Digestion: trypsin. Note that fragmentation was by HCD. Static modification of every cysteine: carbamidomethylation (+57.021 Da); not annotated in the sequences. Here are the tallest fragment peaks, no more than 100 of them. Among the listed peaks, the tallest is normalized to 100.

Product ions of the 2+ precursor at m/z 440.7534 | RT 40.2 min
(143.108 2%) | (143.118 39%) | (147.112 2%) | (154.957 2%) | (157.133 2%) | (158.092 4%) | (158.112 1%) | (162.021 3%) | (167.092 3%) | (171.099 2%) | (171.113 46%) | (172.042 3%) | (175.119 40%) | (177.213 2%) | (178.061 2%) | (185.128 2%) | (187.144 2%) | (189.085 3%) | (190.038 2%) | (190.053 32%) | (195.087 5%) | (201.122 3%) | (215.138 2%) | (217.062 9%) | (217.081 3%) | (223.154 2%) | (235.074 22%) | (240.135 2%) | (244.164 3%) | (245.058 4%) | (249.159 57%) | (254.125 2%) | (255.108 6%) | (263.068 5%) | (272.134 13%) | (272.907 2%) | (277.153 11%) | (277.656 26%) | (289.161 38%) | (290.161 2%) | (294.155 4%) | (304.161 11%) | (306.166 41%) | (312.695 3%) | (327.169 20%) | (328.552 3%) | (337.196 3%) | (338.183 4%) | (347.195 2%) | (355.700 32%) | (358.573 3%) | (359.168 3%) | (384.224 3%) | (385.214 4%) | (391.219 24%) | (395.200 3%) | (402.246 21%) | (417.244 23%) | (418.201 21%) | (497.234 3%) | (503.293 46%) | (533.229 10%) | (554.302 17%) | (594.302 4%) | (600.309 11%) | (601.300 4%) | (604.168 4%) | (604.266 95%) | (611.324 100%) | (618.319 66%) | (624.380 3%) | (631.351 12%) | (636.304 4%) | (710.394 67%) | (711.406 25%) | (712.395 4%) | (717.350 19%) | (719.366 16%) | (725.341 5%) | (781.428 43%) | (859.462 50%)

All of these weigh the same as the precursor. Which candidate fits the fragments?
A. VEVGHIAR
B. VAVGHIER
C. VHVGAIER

The answer is VAVGHIER, option B. Matched b and y fragment ions: 4 for A, 12 for B and 5 for C.

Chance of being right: 99%
Ion assignments:
- 175.12: y1+
- 304.16: y2+
- 417.24: y3+
- 554.30: y4+
- 277.66: y4++
- 611.32: y5+
- 306.17: y5++
- 710.39: y6+
- 355.70: y6++
- 781.43: y7+
- 391.22: y7++
- 171.11: b2+
- 158.09: y1-NH3+
- 594.30: y5-NH3+
- 143.12: a2+
- 167.09: GH-CO internal
- 195.09: GH internal
- 294.16: VGH internal